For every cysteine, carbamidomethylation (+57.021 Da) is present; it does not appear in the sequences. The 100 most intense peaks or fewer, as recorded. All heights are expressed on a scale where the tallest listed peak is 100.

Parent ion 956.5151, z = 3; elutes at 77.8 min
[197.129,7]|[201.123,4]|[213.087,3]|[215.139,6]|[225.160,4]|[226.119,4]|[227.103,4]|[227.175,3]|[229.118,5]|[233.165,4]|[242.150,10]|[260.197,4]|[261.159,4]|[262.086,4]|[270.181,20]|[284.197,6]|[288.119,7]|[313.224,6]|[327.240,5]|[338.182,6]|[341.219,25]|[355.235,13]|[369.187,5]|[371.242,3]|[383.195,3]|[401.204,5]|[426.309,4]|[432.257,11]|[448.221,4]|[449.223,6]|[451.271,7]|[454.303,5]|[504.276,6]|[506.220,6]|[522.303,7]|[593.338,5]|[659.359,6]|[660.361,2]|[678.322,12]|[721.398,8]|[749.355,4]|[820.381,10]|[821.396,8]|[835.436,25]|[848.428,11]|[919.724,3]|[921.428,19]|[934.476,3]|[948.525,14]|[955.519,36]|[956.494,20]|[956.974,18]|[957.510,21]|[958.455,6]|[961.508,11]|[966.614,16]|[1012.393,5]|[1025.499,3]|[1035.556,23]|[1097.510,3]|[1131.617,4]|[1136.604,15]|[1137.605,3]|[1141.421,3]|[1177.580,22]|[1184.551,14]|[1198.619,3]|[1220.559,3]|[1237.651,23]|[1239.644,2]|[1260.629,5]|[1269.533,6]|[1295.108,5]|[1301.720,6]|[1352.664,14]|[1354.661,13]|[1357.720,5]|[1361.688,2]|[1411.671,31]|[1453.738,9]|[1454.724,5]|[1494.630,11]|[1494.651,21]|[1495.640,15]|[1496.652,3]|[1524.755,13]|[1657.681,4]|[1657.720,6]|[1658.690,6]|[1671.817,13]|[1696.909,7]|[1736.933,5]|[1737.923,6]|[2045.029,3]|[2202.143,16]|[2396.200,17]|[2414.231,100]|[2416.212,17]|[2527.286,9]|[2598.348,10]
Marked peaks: 338.182: y2 | 451.271: y3 | 522.303: y4 | 593.338: y5 | 721.398: y6 | 835.436: y7 | 948.525: y8 | 1035.556: y9 | 1136.604: y10 | 1237.651: y11 | 1352.664: y12 | 1453.738: y13 | 1736.933: y16 | 2202.143: y20 | 2414.231: y22 | 2527.286: y23 | 2598.348: y24 | 270.181: b3 | 341.219: b4 | 454.303: b5 | 1131.617: b11 | 1301.720: b13 | 2396.200: y22-H2O | 1198.619: y22-H2O++ | 313.224: a4 | 426.309: a5 | 197.129: int(LT-H2O) | 201.123: int(SL) | 213.087: int(PD) | 215.139: int(LT) | 242.150: int(AVA) | 284.197: int(VAI) | 355.235: int(AVAI) | 369.187: int(PDR) | 383.195: int(PDAV) | 678.322: int(PDRPPD) | 1137.605: y10 13C | 1737.923: y16 13C
Suggested sequence: VAVAIPDRPPDAVLTDTTSLNQAALYR (0.99)
Modifications: none
Calculated mass: 2866.5189 Da
Precursor mass error: +1.6 ppm
Share of listed intensity explained: 47%
Bonds covered: 18 of 26
Observed mass: 2866.523 Da
Order not shown by the fragments: V1-V3, P6-D7, R8-D11, A12-V13, Y26-R27
Likely co-fragmented peptide: KLFIGGLSFETTDESLR, charge 2, m/z 957.00; its peaks: 504.276: y4 | 821.396: y7 | 1097.510: y9 | 1411.671: y13 | 1524.755: y14 | 1671.817: y15

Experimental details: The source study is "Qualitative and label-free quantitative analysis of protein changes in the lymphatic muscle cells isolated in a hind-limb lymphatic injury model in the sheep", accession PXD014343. Species of origin: Ovis aries. Recorded for this sample: material: primary lymphatic muscle cells (cultured); medium: DMEM high glucose with 10% fetal bovine serum; pooling: cells pooled from three sheep by leg of origin. Protease for the digest: trypsin. The data come from Q Exactive.